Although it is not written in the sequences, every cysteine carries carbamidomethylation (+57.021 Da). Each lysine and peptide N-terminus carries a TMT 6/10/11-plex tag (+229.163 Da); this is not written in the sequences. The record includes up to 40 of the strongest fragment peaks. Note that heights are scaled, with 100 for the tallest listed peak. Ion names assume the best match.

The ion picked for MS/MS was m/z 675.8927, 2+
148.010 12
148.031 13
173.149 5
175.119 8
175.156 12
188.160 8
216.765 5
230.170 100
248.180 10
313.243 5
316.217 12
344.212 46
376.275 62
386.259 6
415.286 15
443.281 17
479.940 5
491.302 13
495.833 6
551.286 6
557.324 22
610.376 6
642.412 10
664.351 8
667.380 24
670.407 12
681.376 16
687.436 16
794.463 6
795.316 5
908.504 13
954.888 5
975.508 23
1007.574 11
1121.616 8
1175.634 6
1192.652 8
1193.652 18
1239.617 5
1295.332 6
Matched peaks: 230.170 cleaved tag; 316.217 a(1); 344.212 b(1); 376.275 y(1); 415.286 a(2); 443.281 b(2); 491.302 y(2); 557.324 b(3); 642.412 a(4); 664.351 y(3)-17; 667.380 parent-17^2+; 670.407 b(4); 681.376 y(3); 794.463 y(4); 908.504 y(5); 975.508 b(6); 1007.574 y(6)
Candidate sequences:
1. NVNLW(kyn)DK	fairly confident, 90%
Chemical formula: C55[13C]8H101N13[15N]2O17 | Calculated monoisotopic mass: 1349.7709 Da | Precursor error: -0.0 ppm | Cleavages seen: 6 of 6 | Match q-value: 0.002 | Taxon: Mus musculus | Measured neutral mass: 1349.771 Da | Order not fixed by the main ion series: none

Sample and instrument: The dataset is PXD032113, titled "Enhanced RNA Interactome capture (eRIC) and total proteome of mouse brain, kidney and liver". Taxonomy: Mus musculus. Organ cryosections UV-crosslinked (254 nm) or not, lysed, poly(A) RNPs captured on LNA2.T beads and RNase-eluted; SP3 digestion, TMT10plex labelling, high-pH fractionation; nano-LC C18 on Orbitrap Fusion Lumos, positive DDA. Experimental condition: strain: C57BL/6J; genotype: wild type. Proteolysis was carried out with trypsin. Instrument | Orbitrap Fusion Lumos.